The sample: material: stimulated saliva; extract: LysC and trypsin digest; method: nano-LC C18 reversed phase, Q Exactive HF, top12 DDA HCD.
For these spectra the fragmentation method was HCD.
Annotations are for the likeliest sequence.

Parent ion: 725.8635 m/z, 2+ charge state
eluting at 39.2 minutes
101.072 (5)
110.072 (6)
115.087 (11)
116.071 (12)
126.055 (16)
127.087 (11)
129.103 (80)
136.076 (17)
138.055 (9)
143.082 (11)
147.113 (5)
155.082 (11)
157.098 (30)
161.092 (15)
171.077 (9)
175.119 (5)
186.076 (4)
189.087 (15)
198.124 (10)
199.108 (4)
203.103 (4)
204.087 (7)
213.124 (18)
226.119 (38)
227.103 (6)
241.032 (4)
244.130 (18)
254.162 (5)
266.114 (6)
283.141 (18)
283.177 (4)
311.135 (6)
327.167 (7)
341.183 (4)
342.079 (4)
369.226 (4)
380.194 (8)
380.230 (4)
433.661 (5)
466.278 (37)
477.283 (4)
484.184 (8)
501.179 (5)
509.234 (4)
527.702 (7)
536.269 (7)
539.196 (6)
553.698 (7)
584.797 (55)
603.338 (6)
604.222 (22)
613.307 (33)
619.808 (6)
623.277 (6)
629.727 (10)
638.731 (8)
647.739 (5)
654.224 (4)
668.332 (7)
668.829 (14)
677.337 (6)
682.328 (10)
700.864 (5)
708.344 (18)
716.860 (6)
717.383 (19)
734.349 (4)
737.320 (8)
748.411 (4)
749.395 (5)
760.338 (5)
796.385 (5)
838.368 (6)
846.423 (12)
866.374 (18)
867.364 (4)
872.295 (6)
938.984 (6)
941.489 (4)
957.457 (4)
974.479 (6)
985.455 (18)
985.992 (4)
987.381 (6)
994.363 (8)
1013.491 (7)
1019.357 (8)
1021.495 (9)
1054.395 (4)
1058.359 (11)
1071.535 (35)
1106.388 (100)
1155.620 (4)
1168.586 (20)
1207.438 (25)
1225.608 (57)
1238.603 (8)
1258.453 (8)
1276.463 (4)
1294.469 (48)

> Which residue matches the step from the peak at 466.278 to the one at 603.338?
It works out to 137.060, which fits histidine (H) (residue mass 137.059).

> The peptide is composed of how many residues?
A total of 14 residues.

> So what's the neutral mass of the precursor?
Subtract 1.00728 from the m/z and multiply the result by 2: 1449.712 Da.

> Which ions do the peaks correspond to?
116.071 (y1 +P); 213.124 (y2 +P); 369.226 (y3 +R); 466.278 (y4 +P); 603.338 (y5 +H); 717.383 (y7 +GG); 846.423 (y8 +Q(deam)); 974.479 (y9 +Q); 1071.535 (y10 +P); 536.269 (y10(2+)); 1168.586 (y11 +P); 584.797 (y11(2+)); 1225.608 (y12 +G); 613.307 (y12(2+)); 677.337 (y13(2+) +Q); 226.119 (b2 +PQ); 283.141 (b3 +G); 380.194 (b4 +P); 734.349 (b7 +PQQ(deam)); 985.455 (b10 +GGH); 1238.603 (b12 +PR); 619.808 (b12(2+)); 668.332 (b13(2+) +P); 957.457 (y9-NH3); 668.829 (y13-NH3(2+)); 266.114 (b3-NH3); 198.124 (a2); 716.860 (precursor-H2O(2+)); 509.234 (internal PPQQ(deam)G); 101.072 (immonium Q); 110.072 (immonium H)

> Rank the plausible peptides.
PQGPPQQ(deam)GGHPRPP
Estimated probability: 98%

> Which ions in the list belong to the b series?
b2, b3, b4, b7, b10, b12 and b13.